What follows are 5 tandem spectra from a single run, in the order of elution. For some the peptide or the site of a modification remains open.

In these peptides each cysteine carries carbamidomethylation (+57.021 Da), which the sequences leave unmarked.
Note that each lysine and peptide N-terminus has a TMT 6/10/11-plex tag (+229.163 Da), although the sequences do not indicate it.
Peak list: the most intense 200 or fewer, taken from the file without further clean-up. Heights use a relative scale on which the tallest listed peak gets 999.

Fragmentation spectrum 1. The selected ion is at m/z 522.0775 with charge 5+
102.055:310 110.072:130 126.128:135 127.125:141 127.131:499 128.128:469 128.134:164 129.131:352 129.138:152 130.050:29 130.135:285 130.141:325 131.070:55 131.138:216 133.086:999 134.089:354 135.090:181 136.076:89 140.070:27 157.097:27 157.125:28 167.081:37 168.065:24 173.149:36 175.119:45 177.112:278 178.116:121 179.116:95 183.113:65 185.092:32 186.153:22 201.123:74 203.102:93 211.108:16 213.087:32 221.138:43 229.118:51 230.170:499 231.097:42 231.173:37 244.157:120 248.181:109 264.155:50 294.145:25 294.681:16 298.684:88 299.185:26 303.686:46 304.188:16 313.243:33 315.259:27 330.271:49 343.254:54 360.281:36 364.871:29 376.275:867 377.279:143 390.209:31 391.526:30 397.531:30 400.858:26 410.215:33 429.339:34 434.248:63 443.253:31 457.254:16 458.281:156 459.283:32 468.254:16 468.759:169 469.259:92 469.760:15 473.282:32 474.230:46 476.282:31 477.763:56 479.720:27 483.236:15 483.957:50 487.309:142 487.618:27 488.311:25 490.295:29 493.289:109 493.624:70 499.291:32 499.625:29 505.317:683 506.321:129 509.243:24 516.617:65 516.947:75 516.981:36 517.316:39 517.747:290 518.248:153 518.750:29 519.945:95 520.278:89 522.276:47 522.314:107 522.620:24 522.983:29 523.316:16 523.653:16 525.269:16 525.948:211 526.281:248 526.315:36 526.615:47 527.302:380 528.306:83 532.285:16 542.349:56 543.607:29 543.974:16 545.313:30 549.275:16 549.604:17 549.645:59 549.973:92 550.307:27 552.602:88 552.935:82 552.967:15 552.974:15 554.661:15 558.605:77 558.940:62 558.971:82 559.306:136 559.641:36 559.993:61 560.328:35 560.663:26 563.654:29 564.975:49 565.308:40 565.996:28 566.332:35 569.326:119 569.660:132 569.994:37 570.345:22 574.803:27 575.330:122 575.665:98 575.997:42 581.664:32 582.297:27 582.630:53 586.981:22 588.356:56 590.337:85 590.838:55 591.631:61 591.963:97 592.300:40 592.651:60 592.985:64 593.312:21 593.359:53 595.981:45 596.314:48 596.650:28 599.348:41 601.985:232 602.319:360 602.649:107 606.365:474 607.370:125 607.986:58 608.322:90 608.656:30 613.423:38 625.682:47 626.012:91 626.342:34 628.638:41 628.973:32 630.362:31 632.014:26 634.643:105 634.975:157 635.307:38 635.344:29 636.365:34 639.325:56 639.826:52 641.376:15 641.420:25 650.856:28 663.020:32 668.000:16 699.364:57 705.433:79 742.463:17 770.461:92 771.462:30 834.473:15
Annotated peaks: 376.275 (y_1) | 505.317 (y_2) | 606.365 (y_3) | 303.686 (y_3++) | 705.433 (y_4) | 834.473 (y_5) | 343.254 (b_1) | 458.281 (b_2) | 483.236 (b_6++) | 558.605 (b_10+++) | 591.631 (b_11+++) | 634.643 (b_12+++) | 487.309 (y_2-H2O) | 244.157 (y_2-H2O++) | 588.356 (y_3-H2O) | 294.681 (y_3-H2O++) | 527.302 (b_3-H3PO4) | 434.248 (b_6-H3PO4++) | 474.230 (b_6-H2O++) | 517.747 (b_7-H3PO4++) | 315.259 (a_1) | 542.349 (internal PSK) | 641.420 (internal PSKV) | 770.461 (internal PSKVE) | 102.055 (immonium E) | 230.170 (tag ion) | 126.128 (reporter) | 127.125 (reporter) | 127.131 (reporter) | 128.128 (reporter) | 128.134 (reporter) | 129.131 (reporter) | 129.138 (reporter) | 130.135 (reporter) | 130.141 (reporter) | 131.138 (reporter) | 231.173 (tag ion M+1) | 304.188 (y_3++ M+1) | 377.279 (y_1 M+1) | 459.283 (b_2 M+1) | 488.311 (y_2-H2O M+1) | 506.321 (y_2 M+1) | 518.248 (b_7-H3PO4++ M+1) | 518.750 (b_7-H3PO4++ M+2) | 528.306 (b_3-H3PO4 M+1) | 558.940 (b_10+++ M+1) | 591.963 (b_11+++ M+1) | 592.300 (b_11+++ M+2) | 607.370 (y_3 M+1) | 634.975 (b_12+++ M+1) | 635.307 (b_12+++ M+2) | 771.462 (internal PSKVE M+1)
Candidate sequences:
* LDS(ph)PSRS(ph)PSKVEVTEK (0.70)
* LDS(ph)PS(ph)RSPSKVEVTEK (0.10)
* LDS(ph)PSRSPS(ph)KVEVTEK (0.10)
* LDSPS(ph)RS(ph)PSKVEVTEK (0.05)

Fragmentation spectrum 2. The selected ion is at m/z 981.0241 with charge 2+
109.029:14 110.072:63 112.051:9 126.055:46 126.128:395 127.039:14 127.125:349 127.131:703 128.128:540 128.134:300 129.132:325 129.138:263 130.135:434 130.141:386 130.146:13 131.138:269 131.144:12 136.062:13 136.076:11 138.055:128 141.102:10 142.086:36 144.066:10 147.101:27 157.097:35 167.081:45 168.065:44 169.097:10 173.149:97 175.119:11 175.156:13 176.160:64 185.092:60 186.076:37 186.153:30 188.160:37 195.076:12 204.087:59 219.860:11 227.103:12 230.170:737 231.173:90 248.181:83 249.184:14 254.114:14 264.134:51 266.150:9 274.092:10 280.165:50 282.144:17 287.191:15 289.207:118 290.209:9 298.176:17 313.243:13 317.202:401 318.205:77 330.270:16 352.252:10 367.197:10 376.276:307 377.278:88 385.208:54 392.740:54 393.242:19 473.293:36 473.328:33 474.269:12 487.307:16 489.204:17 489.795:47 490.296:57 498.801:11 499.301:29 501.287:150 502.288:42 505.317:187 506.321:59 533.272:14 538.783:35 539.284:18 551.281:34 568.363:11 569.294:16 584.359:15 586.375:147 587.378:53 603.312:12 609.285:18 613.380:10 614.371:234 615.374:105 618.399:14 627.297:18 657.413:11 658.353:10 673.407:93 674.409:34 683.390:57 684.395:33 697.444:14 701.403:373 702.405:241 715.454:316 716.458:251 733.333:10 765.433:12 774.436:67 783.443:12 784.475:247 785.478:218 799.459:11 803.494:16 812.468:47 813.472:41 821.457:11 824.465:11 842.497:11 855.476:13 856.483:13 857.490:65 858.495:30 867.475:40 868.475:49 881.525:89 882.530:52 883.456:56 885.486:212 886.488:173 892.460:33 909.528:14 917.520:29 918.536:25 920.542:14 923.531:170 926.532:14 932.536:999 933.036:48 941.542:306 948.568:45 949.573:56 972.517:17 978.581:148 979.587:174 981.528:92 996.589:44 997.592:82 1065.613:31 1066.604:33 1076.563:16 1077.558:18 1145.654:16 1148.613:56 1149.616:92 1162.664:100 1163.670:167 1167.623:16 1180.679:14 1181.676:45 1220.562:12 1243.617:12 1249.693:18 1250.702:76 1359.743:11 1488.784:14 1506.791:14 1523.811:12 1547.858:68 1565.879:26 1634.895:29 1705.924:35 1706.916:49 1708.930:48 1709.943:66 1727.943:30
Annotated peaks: 376.276 (y_1) | 505.317 (y_2) | 618.399 (y_3) | 715.454 (y_4) | 1076.563 (y_7) | 538.783 (y_7++) | 317.202 (b_1) | 501.287 (b_3) | 614.371 (b_4) | 701.403 (b_5) | 885.486 (b_7) | 487.307 (y_2-H2O) | 697.444 (y_4-H2O) | 784.475 (y_5-H3PO4) | 881.525 (y_6-H3PO4) | 978.581 (y_7-H3PO4) | 489.795 (y_7-H3PO4++) | 1065.613 (y_8-H3PO4) | 1162.664 (y_9-H3PO4) | 1243.617 (y_9-NH3) | 1249.693 (y_10-H3PO4) | 683.390 (b_5-H2O) | 867.475 (b_7-H2O) | 1148.613 (b_10-H3PO4) | 289.207 (a_1) | 473.293 (a_3) | 586.375 (a_4) | 673.407 (a_5) | 857.490 (a_7) | 972.517 (precursor-NH3++) | 264.134 (internal PSP-H2O) | 280.165 (internal PSL-H2O) | 282.144 (internal PSP) | 298.176 (internal PSL) | 385.208 (internal PSLS) | 569.294 (internal PSLSPS) | 230.170 (tag ion) | 126.128 (reporter) | 127.125 (reporter) | 127.131 (reporter) | 128.128 (reporter) | 128.134 (reporter) | 129.132 (reporter) | 129.138 (reporter) | 130.135 (reporter) | 130.141 (reporter) | 130.146 (reporter) | 131.138 (reporter) | 131.144 (reporter) | 231.173 (tag ion M+1) | 290.209 (a_1 M+1) | 318.205 (b_1 M+1) | 377.278 (y_1 M+1) | 490.296 (y_7-H3PO4++ M+1) | 502.288 (b_3 M+1) | 506.321 (y_2 M+1) | 539.284 (y_7++ M+1) | 587.378 (a_4 M+1) | 615.374 (b_4 M+1) | 674.409 (a_5 M+1) | 684.395 (b_5-H2O M+1) | 702.405 (b_5 M+1) | 716.458 (y_4 M+1) | 785.478 (y_5-H3PO4 M+1) | 858.495 (a_7 M+1) | 882.530 (y_6-H3PO4 M+1) | 886.488 (b_7 M+1) | 979.587 (y_7-H3PO4 M+1) | 1077.558 (y_7 M+1)
Candidate sequences:
* SPSLSPSPPS(ph)PIEK (0.99)

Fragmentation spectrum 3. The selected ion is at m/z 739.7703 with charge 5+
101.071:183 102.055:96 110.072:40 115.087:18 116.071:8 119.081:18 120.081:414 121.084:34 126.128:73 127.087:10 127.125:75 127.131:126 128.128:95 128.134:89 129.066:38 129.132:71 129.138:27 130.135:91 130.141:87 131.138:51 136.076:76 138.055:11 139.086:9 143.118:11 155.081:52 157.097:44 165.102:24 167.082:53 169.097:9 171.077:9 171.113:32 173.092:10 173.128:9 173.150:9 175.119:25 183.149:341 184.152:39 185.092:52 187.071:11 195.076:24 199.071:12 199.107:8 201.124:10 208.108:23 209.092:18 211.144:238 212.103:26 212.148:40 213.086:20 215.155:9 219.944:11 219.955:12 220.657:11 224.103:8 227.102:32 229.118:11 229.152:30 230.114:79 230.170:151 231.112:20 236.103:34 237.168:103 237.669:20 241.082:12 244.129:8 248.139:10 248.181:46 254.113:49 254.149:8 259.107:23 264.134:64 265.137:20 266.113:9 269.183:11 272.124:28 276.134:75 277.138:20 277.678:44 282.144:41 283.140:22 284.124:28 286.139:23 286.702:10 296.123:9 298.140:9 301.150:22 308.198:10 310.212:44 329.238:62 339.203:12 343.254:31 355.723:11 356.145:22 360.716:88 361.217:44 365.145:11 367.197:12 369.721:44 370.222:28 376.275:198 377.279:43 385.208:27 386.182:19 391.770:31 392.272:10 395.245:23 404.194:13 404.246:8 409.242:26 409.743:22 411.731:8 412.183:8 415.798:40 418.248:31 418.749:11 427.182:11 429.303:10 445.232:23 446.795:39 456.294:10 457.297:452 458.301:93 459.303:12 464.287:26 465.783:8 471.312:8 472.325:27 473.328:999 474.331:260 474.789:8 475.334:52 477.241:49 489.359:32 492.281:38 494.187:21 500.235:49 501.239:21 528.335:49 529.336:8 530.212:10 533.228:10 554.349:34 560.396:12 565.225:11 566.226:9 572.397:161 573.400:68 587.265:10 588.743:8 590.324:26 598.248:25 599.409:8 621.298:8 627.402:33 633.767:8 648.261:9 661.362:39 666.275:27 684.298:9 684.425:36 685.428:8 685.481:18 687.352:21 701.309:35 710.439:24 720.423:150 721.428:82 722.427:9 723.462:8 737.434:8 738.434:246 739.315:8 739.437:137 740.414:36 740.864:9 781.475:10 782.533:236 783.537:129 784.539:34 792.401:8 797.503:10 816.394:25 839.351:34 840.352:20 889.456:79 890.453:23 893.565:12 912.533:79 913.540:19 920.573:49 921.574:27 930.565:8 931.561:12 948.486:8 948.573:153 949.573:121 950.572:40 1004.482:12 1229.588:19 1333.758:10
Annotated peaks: 376.275 (y_1) | 473.328 (y_2) | 237.168 (y_2++) | 572.397 (y_3) | 286.702 (y_3++) | 685.481 (y_4) | 782.533 (y_5) | 391.770 (y_5++) | 329.238 (b_1) | 457.297 (b_2) | 554.349 (b_3) | 948.573 (b_7) | 893.565 (y_6-NH3) | 720.423 (b_5-H2O) | 930.565 (b_7-H2O) | 429.303 (a_2) | 920.573 (a_7) | 155.081 (internal AT-H2O) | 157.097 (internal PS-CO) | 167.082 (internal PS-H2O) | 173.092 (internal AT) | 173.128 (internal SI-CO) | 183.149 (internal PL-CO) | 185.092 (internal PS) | 199.107 (internal PE-CO) | 201.124 (internal SI) | 209.092 (internal PE-H2O) | 211.144 (internal PL) | 212.103 (internal TQ-H2O) | 227.102 (internal PE) | 229.118 (internal ID) | 230.114 (internal TQ) | 248.139 (internal QF-CO) | 264.134 (internal PPS-H2O) | 276.134 (internal QF) | 282.144 (internal PPS) | 283.140 (internal ATQ-H2O) | 301.150 (internal ATQ) | 308.198 (internal PLP) | 310.212 (internal PIV) | 339.203 (internal QPI) | 356.145 (internal PEE) | 404.194 (internal QFQ) | 427.182 (internal PEEA) | 492.281 (internal PPSPL) | 101.071 (immonium Q) | 102.055 (immonium E) | 120.081 (immonium F) | 230.170 (tag ion) | 126.128 (reporter) | 127.125 (reporter) | 127.131 (reporter) | 128.128 (reporter) | 128.134 (reporter) | 129.132 (reporter) | 129.138 (reporter) | 130.135 (reporter) | 130.141 (reporter) | 131.138 (reporter) | 121.084 (immonium F M+1) | 184.152 (internal PL-CO M+1) | 212.148 (internal PL M+1) | 237.669 (y_2++ M+1) | 265.137 (internal PPS-H2O M+1) | 277.138 (internal QF M+1) | 377.279 (y_1 M+1) | 392.272 (y_5++ M+1) | 458.301 (b_2 M+1) | 459.303 (b_2 M+2) | 474.331 (y_2 M+1) | 475.334 (y_2 M+2) | 573.400 (y_3 M+1) | 721.428 (b_5-H2O M+1) | 722.427 (b_5-H2O M+2) | 783.537 (y_5 M+1) | 784.539 (y_5 M+2) | 921.574 (a_7 M+1) | 949.573 (b_7 M+1) | 950.572 (b_7 M+2)
Candidate sequences:
* VQPPSPLPS(ph)SIDSNSS(ph)PEEATQFQPIVPK (0.20)
* VQPPSPLPSS(ph)IDSNSS(ph)PEEATQFQPIVPK (0.15)
* VQPPSPLPSSIDS(ph)NSS(ph)PEEATQFQPIVPK (0.10)
* VQPPSPLPSSIDSNS(ph)S(ph)PEEATQFQPIVPK (0.10)

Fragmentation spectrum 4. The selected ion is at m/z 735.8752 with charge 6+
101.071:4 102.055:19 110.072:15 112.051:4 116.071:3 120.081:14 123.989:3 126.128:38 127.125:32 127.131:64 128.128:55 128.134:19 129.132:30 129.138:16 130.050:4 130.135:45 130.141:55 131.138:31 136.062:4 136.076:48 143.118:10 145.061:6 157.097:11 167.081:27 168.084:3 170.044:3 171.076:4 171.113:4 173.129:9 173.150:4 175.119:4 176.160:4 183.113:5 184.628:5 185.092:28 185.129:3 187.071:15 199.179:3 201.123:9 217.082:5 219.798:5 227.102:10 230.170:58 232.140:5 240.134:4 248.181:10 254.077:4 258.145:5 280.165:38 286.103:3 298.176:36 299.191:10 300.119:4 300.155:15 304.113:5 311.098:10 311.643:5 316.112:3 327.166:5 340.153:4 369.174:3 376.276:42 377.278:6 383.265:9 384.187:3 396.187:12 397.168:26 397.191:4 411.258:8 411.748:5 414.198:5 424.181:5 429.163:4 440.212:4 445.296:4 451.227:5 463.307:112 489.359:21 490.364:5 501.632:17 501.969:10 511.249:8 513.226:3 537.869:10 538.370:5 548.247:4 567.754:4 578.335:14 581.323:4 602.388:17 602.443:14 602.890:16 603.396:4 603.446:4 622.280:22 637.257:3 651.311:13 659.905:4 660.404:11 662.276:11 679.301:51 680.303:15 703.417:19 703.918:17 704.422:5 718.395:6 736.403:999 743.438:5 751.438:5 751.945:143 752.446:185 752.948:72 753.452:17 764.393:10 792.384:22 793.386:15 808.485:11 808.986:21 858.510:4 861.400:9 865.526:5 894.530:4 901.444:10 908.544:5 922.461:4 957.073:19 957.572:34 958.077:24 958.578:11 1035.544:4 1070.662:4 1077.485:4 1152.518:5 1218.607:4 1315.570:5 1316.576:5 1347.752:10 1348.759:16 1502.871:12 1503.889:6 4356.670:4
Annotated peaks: 376.276 (y_1) | 489.359 (y_2) | 602.443 (y_3) | 537.869 (y_5++) | 602.388 (y_6++) | 659.905 (y_7++) | 703.417 (y_8++) | 1502.871 (y_9) | 751.945 (y_9++) | 501.632 (y_9+++) | 808.485 (y_10++) | 908.544 (y_12++) | 957.073 (y_13++) | 397.168 (b_1) | 622.280 (b_3) | 679.301 (b_4) | 792.384 (b_5) | 1152.518 (b_9) | 1315.570 (b_10) | 743.438 (y_9-NH3++) | 581.323 (b_4-H3PO4) | 662.276 (b_4-NH3) | 861.400 (b_6-H2O) | 1077.485 (b_8-H2O) | 369.174 (a_1) | 651.311 (a_4) | 764.393 (a_5) | 240.134 (internal GLS-H2O) | 258.145 (internal GLS) | 280.165 (internal IPS-H2O) | 286.103 (internal SDT-H2O) | 298.176 (internal IPS) | 300.119 (internal PSD) | 300.155 (internal LGE) | 304.113 (internal SDT) | 411.258 (internal IPSL) | 429.163 (internal PSDE) | 901.444 (internal PSDEKD) | 101.071 (immonium Q) | 102.055 (immonium E) | 136.076 (immonium Y) | 230.170 (tag ion) | 126.128 (reporter) | 127.125 (reporter) | 127.131 (reporter) | 128.128 (reporter) | 128.134 (reporter) | 129.132 (reporter) | 129.138 (reporter) | 130.135 (reporter) | 130.141 (reporter) | 131.138 (reporter) | 377.278 (y_1 M+1) | 490.364 (y_2 M+1) | 501.969 (y_9+++ M+1) | 538.370 (y_5++ M+1) | 602.890 (y_6++ M+1) | 603.396 (y_6++ M+2) | 603.446 (y_3 M+1) | 680.303 (b_4 M+1) | 703.918 (y_8++ M+1) | 704.422 (y_8++ M+2) | 752.446 (y_9++ M+1) | 752.948 (y_9++ M+2) | 753.452 (y_9++ M+3) | 793.386 (b_5 M+1) | 808.986 (y_10++ M+1) | 957.572 (y_13++ M+1) | 958.077 (y_13++ M+2) | 958.578 (y_13++ M+3) | 1316.576 (b_10 M+1)
Candidate sequences:
* S(ph)PQGLSDTGYSS(ph)DGISGSLGEIPSLIPSDEKDLLK (0.25)
* S(ph)PQGLSDTGYS(ph)SDGISGSLGEIPSLIPSDEKDLLK (0.25)
* S(ph)PQGLSDTGYSSDGIS(ph)GSLGEIPSLIPSDEKDLLK (0.20)
* S(ph)PQGLSDTGYSSDGISGS(ph)LGEIPSLIPSDEKDLLK (0.20)

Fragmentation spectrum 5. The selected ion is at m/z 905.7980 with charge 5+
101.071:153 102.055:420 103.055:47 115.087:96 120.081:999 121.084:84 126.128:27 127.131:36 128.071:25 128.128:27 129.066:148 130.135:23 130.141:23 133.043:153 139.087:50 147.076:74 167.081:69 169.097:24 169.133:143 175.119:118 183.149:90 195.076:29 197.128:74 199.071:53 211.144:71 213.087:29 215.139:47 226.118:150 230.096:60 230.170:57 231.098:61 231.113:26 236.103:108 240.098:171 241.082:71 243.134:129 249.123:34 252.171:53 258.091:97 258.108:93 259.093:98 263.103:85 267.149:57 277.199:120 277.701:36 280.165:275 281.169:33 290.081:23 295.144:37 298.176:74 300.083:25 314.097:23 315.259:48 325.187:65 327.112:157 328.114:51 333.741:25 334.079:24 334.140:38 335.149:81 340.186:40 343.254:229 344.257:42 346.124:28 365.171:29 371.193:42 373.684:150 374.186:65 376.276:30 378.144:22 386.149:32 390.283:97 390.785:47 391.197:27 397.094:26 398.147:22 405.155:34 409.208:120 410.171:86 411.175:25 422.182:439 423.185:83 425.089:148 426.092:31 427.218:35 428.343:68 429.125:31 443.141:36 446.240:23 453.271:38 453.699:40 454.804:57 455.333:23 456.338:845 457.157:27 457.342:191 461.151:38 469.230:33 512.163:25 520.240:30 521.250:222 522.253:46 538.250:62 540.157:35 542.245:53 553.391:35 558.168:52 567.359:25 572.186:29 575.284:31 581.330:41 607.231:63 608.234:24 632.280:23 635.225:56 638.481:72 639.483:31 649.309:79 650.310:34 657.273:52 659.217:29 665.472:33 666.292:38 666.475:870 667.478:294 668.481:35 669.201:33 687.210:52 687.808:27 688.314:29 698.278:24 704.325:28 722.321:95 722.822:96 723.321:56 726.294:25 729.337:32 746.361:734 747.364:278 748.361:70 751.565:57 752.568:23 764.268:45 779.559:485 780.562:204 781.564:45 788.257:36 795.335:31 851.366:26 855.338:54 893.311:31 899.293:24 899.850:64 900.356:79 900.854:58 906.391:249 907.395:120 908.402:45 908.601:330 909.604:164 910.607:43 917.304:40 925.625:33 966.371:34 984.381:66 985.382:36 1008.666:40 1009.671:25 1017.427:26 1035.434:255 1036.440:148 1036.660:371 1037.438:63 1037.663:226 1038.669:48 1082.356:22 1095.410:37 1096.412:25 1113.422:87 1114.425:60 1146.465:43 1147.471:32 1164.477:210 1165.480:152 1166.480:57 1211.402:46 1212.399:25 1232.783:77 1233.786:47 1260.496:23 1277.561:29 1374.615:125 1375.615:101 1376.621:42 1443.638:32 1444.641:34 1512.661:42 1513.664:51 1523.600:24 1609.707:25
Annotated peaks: 175.119 (y_1) | 335.149 (y_2) | 422.182 (y_3) | 521.250 (y_4) | 649.309 (y_5) | 746.361 (y_6) | 373.684 (y_6++) | 453.699 (y_7++) | 1035.434 (y_8) | 1164.477 (y_9) | 1277.561 (y_10) | 1374.615 (y_11) | 687.808 (y_11++) | 899.850 (y_14++) | 343.254 (b_1) | 456.338 (b_2) | 553.391 (b_3) | 666.475 (b_4) | 779.559 (b_5) | 908.601 (b_6) | 1036.660 (b_7) | 1232.783 (b_9) | 405.155 (y_3-NH3) | 632.280 (y_5-NH3) | 729.337 (y_6-NH3) | 365.171 (y_6-NH3++) | 1017.427 (y_8-H2O) | 1146.465 (y_9-H2O) | 1443.638 (y_12-H3PO4) | 1523.600 (y_12-H2O) | 722.321 (y_12-H3PO4++) | 315.259 (a_1) | 428.343 (a_2) | 638.481 (a_4) | 751.565 (a_5) | 1008.666 (a_7) | 169.097 (internal AP) | 169.133 (internal PV-CO) | 183.149 (internal IP-CO) | 197.128 (internal PV) | 211.144 (internal IP) | 213.087 (internal TE-H2O) | 215.139 (internal LE-CO) | 226.118 (internal QP) | 230.096 (internal PC-CO) | 231.098 (internal TE) | 240.098 (internal EQ-H2O) | 241.082 (internal EE-H2O) | 243.134 (internal LE) | 258.091 (internal PC) | 258.108 (internal EQ) | 259.093 (internal EE) | 263.103 (internal FD) | 267.149 (internal FF-CO) | 280.165 (internal PVT-H2O) | 290.081 (internal EC) | 295.144 (internal FF) | 298.176 (internal PVT) | 325.187 (internal QPV) | 328.114 (internal TED-H2O) | 334.140 (internal FDA) | 340.186 (internal PLE) | 346.124 (internal TED) | 371.193 (internal LEQ) | 378.144 (internal S(ph)PL) | 386.149 (internal CPQ) | 410.171 (internal FFD) | 425.089 (internal PCS(ph)) | 426.092 (internal S(ph)EE) | 427.218 (internal PVTE) | 453.271 (internal PLLE) | 461.151 (internal TEDD) | 469.230 (internal PLEE) | 542.245 (internal PVTED) | 581.330 (internal PLLEQ) | 635.225 (internal PCS(ph)PL) | 657.273 (internal PVTEDD) | 764.268 (internal PCS(ph)PLE) | 101.071 (immonium Q) | 102.055 (immonium E) | 120.081 (immonium F) | 133.043 (immonium C(cam)) | 230.170 (tag ion) | 126.128 (reporter) | 127.131 (reporter) | 128.128 (reporter) | 130.135 (reporter) | 130.141 (reporter) | 121.084 (immonium F M+1) | 281.169 (internal PVT-H2O M+1) | 344.257 (b_1 M+1) | 374.186 (y_6++ M+1) | 411.175 (internal FFD M+1) | 423.185 (y_3 M+1) | 457.342 (b_2 M+1) | 522.253 (y_4 M+1) | 639.483 (a_4 M+1) | 650.310 (y_5 M+1) | 667.478 (b_4 M+1) | 668.481 (b_4 M+2) | 688.314 (y_11++ M+1) | 722.822 (y_12-H3PO4++ M+1) | 723.321 (y_12-H3PO4++ M+2) | 747.364 (y_6 M+1) | 748.361 (y_6 M+2) | 752.568 (a_5 M+1) | 780.562 (b_5 M+1) | 781.564 (b_5 M+2) | 900.356 (y_14++ M+1) | 900.854 (y_14++ M+2) | 909.604 (b_6 M+1) | 910.607 (b_6 M+2) | 1009.671 (a_7 M+1) | 1036.440 (y_8 M+1) | 1037.438 (y_8 M+2) | 1037.663 (b_7 M+1) | 1038.669 (b_7 M+2) | 1147.471 (y_9-H2O M+1) | 1165.480 (y_9 M+1) | 1166.480 (y_9 M+2) | 1233.786 (b_9 M+1) | 1375.615 (y_11 M+1) | 1376.621 (y_11 M+2) | 1444.641 (y_12-H3PO4 M+1)
Candidate sequences:
* LIPLLEQPVTEDDS(ph)EEEFFDAPCS(ph)PLEECPQVSCR (0.55)
* LIPLLEQPVT(ph)EDDSEEEFFDAPCS(ph)PLEECPQVSCR (0.40)

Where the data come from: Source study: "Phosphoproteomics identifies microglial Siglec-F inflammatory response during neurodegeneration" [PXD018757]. Derived from Mus musculus. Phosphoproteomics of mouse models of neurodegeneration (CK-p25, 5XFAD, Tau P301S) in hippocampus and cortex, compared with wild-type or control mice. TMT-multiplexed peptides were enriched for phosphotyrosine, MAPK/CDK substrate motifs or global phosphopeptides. Sample details: method: TMT labelled, phosphopeptide enrichment, LC-MS/MS. Digestion was done with trypsin. The data were collected using HCD fragmentation.